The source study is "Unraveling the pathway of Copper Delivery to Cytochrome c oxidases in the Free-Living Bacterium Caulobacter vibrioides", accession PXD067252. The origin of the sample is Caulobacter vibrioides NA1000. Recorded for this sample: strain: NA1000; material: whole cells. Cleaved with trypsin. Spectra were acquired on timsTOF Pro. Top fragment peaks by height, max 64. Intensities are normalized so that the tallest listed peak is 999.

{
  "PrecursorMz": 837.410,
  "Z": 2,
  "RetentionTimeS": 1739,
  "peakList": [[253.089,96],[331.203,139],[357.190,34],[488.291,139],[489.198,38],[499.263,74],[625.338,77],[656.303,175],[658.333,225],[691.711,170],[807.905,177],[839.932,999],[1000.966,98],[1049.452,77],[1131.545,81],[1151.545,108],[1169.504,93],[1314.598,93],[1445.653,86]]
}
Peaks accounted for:
488.291 → y4
625.338 → y5 +H
1151.545 → y11
1314.598 → y12 +Y
1049.452 → b10
Candidate: IVM(ox)YGPDAADHPMLK (probable)
Modifications: oxidation on M3
Chemical formula: C74H116N18O22S2
Calculated monoisotopic mass: 1672.7953 Da
Protein match: 23S rRNA methyltransferase (CCNA_01245, A0A0H3C6W2)
Protein positions: 52-66
Organism: Caulobacter vibrioides
Precursor neutral mass: 1672.805 Da